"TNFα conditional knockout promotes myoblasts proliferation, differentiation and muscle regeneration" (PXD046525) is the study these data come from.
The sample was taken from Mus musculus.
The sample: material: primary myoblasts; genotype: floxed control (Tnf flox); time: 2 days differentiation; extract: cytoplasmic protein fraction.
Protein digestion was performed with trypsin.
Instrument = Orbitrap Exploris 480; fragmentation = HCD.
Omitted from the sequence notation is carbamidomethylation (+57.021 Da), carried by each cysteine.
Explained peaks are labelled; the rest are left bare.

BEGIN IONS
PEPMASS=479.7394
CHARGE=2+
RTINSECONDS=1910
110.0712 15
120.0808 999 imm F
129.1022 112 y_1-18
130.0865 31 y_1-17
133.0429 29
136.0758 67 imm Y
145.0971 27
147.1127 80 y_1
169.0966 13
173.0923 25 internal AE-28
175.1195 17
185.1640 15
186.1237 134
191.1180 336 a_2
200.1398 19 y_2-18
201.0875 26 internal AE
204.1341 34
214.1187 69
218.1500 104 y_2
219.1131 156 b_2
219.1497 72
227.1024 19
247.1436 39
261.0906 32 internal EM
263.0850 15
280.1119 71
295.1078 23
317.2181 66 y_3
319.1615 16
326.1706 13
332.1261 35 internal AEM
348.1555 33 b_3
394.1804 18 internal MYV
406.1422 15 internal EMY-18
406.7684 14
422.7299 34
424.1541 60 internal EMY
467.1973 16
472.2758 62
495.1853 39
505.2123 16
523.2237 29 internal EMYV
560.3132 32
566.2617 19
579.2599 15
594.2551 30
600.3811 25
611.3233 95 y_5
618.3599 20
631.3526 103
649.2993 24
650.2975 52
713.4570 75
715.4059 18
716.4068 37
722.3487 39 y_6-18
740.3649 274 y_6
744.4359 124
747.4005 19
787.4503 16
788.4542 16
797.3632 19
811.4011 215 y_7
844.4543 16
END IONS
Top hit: FAEMYVAK
Match probability: 99%
Modified residues: none; Molecular formula: C45H67N9O12S; Error: +1.3 ppm; Explained intensity: 66%; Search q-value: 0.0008; Protein match: Elongation factor 2 (Eef2, P58252); Location: 228-235; Organism: Mus musculus; Termini: one end was not made by the enzyme; Order taken from the database: M4-Y5